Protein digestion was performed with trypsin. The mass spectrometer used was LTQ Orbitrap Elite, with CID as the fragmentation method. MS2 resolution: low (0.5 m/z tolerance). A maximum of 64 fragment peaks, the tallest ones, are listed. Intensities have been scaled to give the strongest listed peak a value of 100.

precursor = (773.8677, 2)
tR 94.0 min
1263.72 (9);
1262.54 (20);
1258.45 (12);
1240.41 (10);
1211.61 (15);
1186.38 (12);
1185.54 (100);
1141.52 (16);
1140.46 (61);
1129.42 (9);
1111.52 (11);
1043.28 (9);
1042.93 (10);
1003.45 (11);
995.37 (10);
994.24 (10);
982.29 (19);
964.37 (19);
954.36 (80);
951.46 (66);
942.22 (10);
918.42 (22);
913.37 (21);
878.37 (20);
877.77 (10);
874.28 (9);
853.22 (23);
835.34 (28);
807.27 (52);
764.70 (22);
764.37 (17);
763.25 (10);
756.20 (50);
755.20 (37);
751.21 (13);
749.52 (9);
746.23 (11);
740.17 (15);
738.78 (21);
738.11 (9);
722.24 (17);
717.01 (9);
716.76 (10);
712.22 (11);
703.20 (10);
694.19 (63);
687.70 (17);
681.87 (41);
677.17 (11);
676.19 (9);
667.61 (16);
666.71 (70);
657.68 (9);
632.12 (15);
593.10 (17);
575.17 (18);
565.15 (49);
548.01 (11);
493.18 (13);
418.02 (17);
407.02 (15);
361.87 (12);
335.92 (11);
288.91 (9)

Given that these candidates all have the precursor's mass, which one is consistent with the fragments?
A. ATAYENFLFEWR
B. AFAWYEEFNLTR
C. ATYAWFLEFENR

The answer is C, ATYAWFLEFENR. Totals of matched b and y ions: 5 for A, 1 for B and 18 for C.

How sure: 99%
Assigned peaks:
954.36	y7
694.19	y5
1140.46	y8
807.27	y6
565.15	y4
835.34	b7-H2O
853.22	b7
764.70	prec-H2O++
982.29	b8
964.37	b8-H2O
575.17	b5-H2O
722.24	b6-H2O
593.10	b5
687.70	y10++
418.02	y3
1141.52	y8 M+1
1211.61	y9
407.02	b4
740.17	b6
1258.45	b10
712.22	a6
335.92	b3
677.17	y5-NH3
1240.41	b10-H2O
676.19	y5-H2O
1129.42	b9
288.91	y2